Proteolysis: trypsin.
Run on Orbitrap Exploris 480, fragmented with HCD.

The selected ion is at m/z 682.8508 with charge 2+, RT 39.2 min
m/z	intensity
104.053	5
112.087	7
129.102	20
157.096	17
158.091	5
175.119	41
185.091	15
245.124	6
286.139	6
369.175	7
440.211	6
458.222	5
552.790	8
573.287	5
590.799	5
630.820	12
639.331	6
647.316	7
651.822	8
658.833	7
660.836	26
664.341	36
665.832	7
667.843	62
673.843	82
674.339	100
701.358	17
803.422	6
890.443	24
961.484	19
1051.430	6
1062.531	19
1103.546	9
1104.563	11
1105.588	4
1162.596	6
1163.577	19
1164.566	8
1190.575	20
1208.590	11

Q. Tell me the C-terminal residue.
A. Arginine [R].

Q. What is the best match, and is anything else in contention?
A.
  SPTTASRPFSASR (confidence 0.99)

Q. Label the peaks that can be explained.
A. 175.119 = y1, 664.341 = y6, 639.331 = y12²⁺, 185.091 = b2, 286.139 = b3, 458.222 = b5, 701.358 = b7, 1103.546 = b11, 1190.575 = b12, 158.091 = y1-NH3, 245.124 = y2-NH3, 647.316 = y6-NH3, 890.443 = y8-NH3, 961.484 = y9-NH3, 1062.531 = y10-NH3, 1162.596 = y11-H2O, 1163.577 = y11-NH3, 630.820 = y12-NH3²⁺, 369.175 = b4-H2O, 440.211 = b5-H2O, 157.096 = a2, 673.843 = prec-H2O²⁺, 674.339 = prec-NH3²⁺, 112.087 = Imm-R-NH3

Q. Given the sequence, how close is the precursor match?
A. Expected m/z 682.8495; deviation +1.9 ppm.

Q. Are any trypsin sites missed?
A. Zero missed sites.

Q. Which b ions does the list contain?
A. b2, b3, b5, b7, b11 and b12.